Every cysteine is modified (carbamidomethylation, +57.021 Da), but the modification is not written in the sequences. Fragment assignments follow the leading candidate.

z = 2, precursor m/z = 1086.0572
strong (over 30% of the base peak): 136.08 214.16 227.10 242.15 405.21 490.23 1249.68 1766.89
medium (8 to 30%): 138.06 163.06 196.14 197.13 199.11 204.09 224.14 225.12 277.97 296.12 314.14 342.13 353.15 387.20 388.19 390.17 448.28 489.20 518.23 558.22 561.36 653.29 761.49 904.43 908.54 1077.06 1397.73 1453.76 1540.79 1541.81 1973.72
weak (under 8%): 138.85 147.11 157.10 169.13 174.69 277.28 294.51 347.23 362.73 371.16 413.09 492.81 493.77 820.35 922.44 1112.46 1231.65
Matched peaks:
147.11: y1 +K
347.23: y3 +TV
448.28: y4 +T
561.36: y5 +L
761.49: y7 +SI
908.54: y8 +F
1249.68: y11 +PED
1453.76: y13 +GF
1540.79: y14 +S
1766.89: y16 +PE
242.15: b2 +QL
405.21: b3 +Y
922.44: b8
1231.65: y11-H2O
224.14: b2-H2O
225.12: b2-NH3
387.20: b3-H2O
388.19: b3-NH3
904.43: b8-H2O
214.16: a2
1077.06: parent-H2O(2+)
199.11: internal PE-CO
227.10: internal PE
296.12: internal PES-H2O
314.14: internal PES
342.13: internal PED
371.16: internal PESG
390.17: internal YPE
489.20: internal FPED
518.23: internal PESGF
136.08: immonium Y
Top candidate: QLYPESGFPEDFSILTTVK - confident
Modifications: none
Theoretical neutral mass: 2170.0834 Da
Precursor mass error: +7.6 ppm
Cleavages seen: 11 of 18
Observed mass: 2170.100 Da

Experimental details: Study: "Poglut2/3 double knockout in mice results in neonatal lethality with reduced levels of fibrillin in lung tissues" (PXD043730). Source species: Mus musculus. For digestion, trypsin was used. The fragmentation method was HCD, and the measurements were made on Q Exactive.